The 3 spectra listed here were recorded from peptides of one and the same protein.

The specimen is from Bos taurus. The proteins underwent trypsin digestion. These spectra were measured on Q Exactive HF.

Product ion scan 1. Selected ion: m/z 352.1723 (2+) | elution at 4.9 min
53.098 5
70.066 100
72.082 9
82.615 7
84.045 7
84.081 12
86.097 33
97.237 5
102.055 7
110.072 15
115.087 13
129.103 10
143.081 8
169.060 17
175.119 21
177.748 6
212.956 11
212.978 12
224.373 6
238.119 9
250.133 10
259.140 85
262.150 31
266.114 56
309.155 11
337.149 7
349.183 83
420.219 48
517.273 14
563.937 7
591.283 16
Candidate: EGPASSR [98%]
Identified fragments: 70.066 [immonium P] | 259.140 [y5++] | 349.183 [y3] | 266.114 [b3-H2O] | 420.219 [y4] | 262.150 [y2] | 175.119 [y1] | 169.060 [b2-H2O] | 517.273 [y5] | 250.133 [y5-H2O++] | 102.055 [a1] | 84.045 [immonium E-H2O] | 337.149 [b4-H2O]

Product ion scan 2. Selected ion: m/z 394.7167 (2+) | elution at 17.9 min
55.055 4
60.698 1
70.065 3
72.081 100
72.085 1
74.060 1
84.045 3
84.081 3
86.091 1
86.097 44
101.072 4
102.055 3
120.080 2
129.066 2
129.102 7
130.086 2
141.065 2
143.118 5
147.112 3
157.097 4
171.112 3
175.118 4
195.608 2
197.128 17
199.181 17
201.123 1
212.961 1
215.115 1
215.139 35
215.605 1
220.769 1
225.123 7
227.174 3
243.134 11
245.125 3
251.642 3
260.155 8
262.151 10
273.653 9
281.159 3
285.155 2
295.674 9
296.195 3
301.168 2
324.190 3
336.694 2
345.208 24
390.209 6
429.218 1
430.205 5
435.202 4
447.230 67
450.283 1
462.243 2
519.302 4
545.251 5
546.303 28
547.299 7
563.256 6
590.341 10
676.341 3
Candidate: ELVGQSR [98%]
Identified fragments: 72.081 [immonium V] | 447.230 [y4] | 86.097 [immonium L/I] | 215.139 [a2] | 546.303 [y5] | 243.134 [b2] | 262.151 [y2] | 273.653 [y5++] | 225.123 [b2-H2O] | 129.102 [internal VG-CO] | 390.209 [y3] | 430.205 [y4-NH3] | 101.072 [immonium Q] | 157.097 [internal VG] | 175.118 [y1] | 324.190 [b3-H2O] | 84.045 [immonium E-H2O] | 102.055 [a1] | 245.125 [y2-NH3] | 285.155 [internal VGQ] | 215.115 [y4-H2O++] | 215.605 [y4-NH3++] | 429.218 [y4-H2O]

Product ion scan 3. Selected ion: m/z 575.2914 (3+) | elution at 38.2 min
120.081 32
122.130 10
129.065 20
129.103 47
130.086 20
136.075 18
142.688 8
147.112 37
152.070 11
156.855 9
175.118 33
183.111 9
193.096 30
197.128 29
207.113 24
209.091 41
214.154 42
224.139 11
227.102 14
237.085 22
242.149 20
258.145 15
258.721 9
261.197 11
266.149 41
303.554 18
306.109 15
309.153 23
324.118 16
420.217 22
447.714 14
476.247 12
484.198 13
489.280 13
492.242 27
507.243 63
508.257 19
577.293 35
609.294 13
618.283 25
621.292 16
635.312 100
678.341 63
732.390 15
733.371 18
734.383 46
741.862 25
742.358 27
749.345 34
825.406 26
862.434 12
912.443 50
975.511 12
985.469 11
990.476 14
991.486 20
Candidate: QLPPAPEEQVQSTSGR [99%]
Identified fragments: 635.312 [y6] | 507.243 [y5] | 734.383 [y7] | 214.154 [a2] | 266.149 [internal PPA] | 175.118 [y1] | 492.242 [internal PPAPE] | 742.358 [y14++ M+1] | 741.862 [y14++] | 618.283 [y6-NH3] | 309.153 [y6-H2O++] | 420.217 [y4] | 991.486 [y9] | 242.149 [b2] | 621.292 [internal PPAPEE] | 990.476 [b9] | 609.294 [y11++] | 489.280 [b5-H2O] | 862.434 [b8] | 224.139 [b2-H2O]

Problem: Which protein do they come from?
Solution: Ladinin 1 (LAD1, A0A3S5ZP82).

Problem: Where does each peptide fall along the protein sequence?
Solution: QLPPAPEEQVQSTSGR (108-123), ELVGQSR (388-394), EGPASSR (395-401).

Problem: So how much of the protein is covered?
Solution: 30 out of 668 residues (4%).